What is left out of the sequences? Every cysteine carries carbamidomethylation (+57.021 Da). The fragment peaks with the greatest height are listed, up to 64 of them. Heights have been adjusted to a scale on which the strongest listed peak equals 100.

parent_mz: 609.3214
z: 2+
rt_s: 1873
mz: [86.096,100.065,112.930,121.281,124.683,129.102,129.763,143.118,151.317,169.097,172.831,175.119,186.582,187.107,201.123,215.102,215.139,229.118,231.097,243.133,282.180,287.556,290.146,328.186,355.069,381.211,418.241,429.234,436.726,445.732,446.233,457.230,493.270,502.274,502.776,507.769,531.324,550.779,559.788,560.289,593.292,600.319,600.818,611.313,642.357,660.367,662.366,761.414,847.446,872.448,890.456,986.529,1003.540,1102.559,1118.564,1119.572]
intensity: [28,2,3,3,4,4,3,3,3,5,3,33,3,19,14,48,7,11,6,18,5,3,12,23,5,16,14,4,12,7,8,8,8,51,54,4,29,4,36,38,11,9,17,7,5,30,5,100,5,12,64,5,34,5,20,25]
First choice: VDLETELKDR (confidence 0.99)
PTMs: none
Formula: C51H88N14O20
Mass error: -1.4 ppm
Protein: 4-hydroxy-3-methylbut-2-enyl diphosphate reductase (ispH, A0A0S3UGF2)
Protein's organism: Prevotella intermedia
Precursor neutral mass: 1216.628 Da
Ions assigned: y1 at 175.119, y2 at 290.146, y3 at 418.241, y4 at 531.324, y5 at 660.367, y6 at 761.414, y6²⁺ at 381.211, y7 at 890.456, y7²⁺ at 445.732, y8 at 1003.540, y8²⁺ at 502.274, y9 at 1118.564, y9²⁺ at 559.788, b2 at 215.102, b3 at 328.186, b4 at 457.230, y5-H2O at 642.357, y7-H2O at 872.448, y7-H2O²⁺ at 436.726, y8-H2O²⁺ at 493.270, y9-H2O²⁺ at 550.779, a2 at 187.107, a4 at 429.234, parent-H2O²⁺ at 600.319, int. DL-CO at 201.123, int. LE-CO at 215.139, int. DL at 229.118, int. ET at 231.097, int. LE at 243.133, imm(L/I) at 86.096, y7²⁺+i at 446.233, y8²⁺+i at 502.776, y9²⁺+i at 560.289, y9+i at 1119.572

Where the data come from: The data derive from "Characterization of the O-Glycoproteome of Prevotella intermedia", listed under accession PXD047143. Organism: Prevotella intermedia ATCC 25611 = DSM 20706. Recorded for this sample: strain: ATCC 25611. Proteins were subjected to digestion with trypsin. Instrument for these spectra: Orbitrap Fusion Lumos.